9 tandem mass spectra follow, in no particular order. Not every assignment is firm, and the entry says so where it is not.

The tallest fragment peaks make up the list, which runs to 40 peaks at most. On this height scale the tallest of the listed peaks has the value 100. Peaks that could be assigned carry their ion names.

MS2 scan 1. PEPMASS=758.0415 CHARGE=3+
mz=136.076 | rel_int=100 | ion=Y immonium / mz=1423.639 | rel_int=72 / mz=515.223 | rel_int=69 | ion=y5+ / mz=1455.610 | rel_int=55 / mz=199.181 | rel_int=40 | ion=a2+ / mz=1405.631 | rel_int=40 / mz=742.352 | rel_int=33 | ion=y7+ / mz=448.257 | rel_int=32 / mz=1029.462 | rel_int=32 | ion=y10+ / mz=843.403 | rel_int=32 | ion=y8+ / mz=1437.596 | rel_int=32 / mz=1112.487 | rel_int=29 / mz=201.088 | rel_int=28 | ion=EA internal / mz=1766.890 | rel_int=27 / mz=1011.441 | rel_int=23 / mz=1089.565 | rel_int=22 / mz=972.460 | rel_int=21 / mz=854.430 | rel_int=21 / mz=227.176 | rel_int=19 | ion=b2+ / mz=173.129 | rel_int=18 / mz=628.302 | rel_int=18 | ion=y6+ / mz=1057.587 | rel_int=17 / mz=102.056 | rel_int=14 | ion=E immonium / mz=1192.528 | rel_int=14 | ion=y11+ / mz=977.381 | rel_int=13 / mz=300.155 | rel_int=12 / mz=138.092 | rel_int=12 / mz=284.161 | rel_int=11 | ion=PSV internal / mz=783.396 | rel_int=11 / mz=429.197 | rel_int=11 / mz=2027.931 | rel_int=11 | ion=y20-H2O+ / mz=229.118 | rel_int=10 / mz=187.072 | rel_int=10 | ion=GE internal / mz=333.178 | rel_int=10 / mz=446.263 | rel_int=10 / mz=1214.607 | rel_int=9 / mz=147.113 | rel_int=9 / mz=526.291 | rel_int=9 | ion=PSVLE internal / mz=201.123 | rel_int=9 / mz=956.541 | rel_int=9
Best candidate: LIPSVLEAGEAYGETNIGN[Ammonia-loss]GER
Posterior probability: 35%

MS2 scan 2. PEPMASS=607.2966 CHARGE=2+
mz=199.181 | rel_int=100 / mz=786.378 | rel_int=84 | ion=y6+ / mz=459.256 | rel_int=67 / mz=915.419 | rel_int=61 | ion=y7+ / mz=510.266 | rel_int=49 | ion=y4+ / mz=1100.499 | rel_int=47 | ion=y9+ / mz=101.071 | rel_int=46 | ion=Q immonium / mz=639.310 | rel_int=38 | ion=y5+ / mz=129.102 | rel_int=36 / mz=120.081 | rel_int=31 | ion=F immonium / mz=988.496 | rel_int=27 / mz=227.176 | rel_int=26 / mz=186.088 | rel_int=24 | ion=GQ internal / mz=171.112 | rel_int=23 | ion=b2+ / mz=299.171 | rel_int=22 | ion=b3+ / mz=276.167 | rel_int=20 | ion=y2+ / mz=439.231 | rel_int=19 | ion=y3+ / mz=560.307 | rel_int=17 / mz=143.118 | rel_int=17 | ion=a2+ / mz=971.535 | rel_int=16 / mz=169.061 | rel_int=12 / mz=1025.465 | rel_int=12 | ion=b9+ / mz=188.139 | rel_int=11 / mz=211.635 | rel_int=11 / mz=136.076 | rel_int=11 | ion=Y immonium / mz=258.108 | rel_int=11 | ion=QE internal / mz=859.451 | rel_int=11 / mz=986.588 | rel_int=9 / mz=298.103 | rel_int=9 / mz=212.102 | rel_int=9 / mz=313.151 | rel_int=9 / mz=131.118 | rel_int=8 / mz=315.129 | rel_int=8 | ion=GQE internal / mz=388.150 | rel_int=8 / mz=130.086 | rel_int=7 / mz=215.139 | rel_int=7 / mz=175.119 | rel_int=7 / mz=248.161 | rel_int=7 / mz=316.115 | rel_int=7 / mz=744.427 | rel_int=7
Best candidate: LGQEFEAYSR[Methyl]
Posterior probability: 35%

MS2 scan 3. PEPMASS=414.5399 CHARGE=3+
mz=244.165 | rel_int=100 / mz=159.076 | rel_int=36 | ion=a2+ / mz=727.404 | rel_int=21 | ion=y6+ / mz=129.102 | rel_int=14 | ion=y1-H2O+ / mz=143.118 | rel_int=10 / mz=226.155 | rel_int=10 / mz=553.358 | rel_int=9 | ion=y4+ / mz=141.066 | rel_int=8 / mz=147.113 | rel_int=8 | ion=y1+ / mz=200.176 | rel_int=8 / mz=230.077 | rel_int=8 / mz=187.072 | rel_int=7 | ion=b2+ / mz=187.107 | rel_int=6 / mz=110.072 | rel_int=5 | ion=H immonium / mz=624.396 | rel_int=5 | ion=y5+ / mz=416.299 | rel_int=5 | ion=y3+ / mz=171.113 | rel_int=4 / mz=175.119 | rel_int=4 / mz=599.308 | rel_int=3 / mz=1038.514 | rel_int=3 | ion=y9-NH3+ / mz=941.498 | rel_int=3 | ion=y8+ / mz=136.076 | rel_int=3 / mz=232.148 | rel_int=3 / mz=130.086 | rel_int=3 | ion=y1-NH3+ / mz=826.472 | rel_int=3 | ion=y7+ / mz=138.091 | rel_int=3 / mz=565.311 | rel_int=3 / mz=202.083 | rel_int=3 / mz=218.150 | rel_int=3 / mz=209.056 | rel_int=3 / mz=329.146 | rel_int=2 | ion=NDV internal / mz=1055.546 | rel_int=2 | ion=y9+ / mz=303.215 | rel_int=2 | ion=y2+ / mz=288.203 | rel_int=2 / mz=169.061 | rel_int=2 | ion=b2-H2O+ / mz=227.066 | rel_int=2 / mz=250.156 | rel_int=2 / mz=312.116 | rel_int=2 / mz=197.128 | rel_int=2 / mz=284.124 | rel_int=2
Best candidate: DANDVCAHIRK
Posterior probability: 90%
Protein: Triosephosphate isomerase (tpiA, P27876)
Position in protein: 182-192

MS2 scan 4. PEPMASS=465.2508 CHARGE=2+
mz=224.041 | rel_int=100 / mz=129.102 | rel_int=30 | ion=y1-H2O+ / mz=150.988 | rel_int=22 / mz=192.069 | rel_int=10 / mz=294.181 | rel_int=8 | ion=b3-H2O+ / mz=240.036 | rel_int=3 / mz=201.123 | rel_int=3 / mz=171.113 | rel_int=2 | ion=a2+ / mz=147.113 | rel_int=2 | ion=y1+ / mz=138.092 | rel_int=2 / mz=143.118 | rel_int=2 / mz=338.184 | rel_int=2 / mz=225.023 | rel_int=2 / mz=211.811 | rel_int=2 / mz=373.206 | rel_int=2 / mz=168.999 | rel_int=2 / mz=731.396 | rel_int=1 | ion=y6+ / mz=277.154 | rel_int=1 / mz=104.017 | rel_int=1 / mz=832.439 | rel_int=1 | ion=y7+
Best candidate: PTLELNDK
Posterior probability: 90%
Calculated monoisotopic mass: 928.4866 Da
Precursor error: +0.5 ppm
Protein: Glutamine synthetase (glnA, P12425)
Position in protein: 146-153

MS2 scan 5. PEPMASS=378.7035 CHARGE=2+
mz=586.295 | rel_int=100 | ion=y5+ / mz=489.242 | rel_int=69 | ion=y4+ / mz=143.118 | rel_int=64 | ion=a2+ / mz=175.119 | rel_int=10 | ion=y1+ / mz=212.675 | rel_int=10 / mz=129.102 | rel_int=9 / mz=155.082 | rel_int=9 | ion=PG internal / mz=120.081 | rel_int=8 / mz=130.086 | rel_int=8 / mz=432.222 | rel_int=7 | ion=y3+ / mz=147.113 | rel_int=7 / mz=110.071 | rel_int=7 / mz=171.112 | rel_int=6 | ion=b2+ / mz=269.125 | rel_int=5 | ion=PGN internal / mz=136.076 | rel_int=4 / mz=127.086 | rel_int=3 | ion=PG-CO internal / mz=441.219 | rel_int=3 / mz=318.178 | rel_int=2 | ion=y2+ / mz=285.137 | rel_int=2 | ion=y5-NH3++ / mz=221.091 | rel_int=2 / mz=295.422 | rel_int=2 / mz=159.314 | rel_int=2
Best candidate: GIPGNE[Methyl]R
Posterior probability: 90%
Calculated monoisotopic mass: 755.3926 Da
Precursor error: -0.2 ppm
Protein: Putative aminopeptidase YsdC (ysdC, P94521)
Position in protein: 19-25

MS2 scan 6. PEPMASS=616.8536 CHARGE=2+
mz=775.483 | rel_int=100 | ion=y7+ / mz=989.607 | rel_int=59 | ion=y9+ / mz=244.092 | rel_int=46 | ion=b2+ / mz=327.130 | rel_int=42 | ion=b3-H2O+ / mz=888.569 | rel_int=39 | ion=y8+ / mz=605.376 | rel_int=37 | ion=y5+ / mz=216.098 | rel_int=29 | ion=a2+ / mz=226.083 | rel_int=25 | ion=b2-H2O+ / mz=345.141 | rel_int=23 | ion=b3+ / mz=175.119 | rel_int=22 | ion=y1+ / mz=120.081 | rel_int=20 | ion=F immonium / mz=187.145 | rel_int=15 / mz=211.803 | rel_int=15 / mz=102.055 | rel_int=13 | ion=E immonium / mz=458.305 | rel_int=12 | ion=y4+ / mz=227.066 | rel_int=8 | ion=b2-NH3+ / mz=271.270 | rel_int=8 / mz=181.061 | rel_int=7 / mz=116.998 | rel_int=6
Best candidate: NETIGLFGLLR
Posterior probability: 99%
Calculated monoisotopic mass: 1231.6925 Da
Precursor error: +0.1 ppm
Protein: Uncharacterized protein YjlC (yjlC, O34633)
Position in protein: 102-112

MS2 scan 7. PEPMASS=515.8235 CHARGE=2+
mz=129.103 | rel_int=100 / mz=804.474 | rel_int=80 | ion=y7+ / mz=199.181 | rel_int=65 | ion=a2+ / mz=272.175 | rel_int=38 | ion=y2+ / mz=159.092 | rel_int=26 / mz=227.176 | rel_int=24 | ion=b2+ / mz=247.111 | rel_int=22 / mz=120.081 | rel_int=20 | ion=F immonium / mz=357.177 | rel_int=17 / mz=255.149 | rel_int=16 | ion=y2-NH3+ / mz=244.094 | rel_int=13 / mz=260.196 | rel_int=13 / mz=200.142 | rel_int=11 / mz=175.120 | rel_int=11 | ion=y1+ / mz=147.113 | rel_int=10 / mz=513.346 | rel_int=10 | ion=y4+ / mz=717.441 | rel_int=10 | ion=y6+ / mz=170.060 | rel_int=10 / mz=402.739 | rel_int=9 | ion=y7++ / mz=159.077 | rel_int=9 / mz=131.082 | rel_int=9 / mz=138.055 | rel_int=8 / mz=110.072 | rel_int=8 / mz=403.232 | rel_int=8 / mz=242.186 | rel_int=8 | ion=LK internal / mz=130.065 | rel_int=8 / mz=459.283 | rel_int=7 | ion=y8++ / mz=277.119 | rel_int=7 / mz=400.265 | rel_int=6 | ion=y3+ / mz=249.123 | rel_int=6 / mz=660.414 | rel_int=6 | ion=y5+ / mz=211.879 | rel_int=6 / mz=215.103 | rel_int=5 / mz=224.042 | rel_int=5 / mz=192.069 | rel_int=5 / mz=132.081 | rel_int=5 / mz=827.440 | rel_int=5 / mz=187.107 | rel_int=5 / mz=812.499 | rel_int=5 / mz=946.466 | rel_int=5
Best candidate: LLSGFLKPR
Posterior probability: 99%
Calculated monoisotopic mass: 1029.6335 Da
Precursor error: -1.0 ppm
Protein: D-3-phosphoglycerate dehydrogenase (serA, P35136)
Position in protein: 367-375

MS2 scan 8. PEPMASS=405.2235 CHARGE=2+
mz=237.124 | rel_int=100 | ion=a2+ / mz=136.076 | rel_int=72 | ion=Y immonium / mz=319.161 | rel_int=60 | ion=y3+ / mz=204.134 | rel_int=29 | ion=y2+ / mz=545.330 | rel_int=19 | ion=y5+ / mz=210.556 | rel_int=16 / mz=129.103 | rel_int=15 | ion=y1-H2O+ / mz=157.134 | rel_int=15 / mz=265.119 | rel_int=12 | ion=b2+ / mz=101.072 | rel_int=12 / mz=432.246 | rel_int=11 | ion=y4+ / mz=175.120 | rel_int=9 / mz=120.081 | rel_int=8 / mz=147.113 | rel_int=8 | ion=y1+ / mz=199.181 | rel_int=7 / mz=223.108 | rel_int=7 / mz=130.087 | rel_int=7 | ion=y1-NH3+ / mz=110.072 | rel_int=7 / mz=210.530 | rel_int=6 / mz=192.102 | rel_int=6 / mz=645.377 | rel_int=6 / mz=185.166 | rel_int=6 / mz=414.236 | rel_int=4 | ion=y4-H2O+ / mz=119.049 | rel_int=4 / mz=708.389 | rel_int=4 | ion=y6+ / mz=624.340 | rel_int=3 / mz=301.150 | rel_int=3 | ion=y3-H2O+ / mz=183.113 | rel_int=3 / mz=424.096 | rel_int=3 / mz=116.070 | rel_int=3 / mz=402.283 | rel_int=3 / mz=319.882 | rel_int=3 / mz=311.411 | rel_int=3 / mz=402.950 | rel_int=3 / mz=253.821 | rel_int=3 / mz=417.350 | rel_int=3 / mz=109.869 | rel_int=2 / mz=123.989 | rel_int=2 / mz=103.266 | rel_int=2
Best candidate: TYLIN[Deamidated]GK
Posterior probability: 99%
Calculated monoisotopic mass: 808.4331 Da
Precursor error: -0.8 ppm
Protein: Ribonuclease R (rnr, O32231)
Position in protein: 574-580

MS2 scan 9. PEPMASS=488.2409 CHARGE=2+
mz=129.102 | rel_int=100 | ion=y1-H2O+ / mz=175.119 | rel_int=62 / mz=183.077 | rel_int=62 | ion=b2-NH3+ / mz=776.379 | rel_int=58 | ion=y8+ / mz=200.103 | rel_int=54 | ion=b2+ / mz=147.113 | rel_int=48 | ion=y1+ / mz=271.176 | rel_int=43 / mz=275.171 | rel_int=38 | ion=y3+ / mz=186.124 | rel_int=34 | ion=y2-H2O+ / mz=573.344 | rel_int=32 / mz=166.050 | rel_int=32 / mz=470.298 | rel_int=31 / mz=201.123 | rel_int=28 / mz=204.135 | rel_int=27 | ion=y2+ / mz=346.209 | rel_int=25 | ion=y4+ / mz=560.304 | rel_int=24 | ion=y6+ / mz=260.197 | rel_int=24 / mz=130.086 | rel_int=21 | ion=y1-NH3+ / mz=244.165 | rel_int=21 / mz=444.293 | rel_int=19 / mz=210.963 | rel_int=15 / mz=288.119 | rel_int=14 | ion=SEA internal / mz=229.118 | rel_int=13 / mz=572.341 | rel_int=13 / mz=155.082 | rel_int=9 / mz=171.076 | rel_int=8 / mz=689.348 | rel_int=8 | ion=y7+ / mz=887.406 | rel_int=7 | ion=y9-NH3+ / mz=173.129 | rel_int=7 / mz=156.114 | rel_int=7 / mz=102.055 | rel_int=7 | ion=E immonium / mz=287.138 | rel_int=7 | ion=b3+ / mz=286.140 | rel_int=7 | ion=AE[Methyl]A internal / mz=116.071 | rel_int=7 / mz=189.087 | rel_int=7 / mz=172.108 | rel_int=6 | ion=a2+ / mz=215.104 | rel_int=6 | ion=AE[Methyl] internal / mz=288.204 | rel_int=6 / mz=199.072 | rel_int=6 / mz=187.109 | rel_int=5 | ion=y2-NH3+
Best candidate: AQSEAE[Methyl]AAGK
Posterior probability: 85%
Calculated monoisotopic mass: 974.4669 Da
Precursor error: +0.4 ppm
Protein: Isocitrate dehydrogenase [NADP] (icd, P39126)
Position in protein: 269-278

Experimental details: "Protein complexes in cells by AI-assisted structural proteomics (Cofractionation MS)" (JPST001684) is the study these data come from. The origin of the sample is Bacillus subtilis subsp. subtilis str. 168. Proteins were cut into peptides with trypsin. The instrument used was Q Exactive.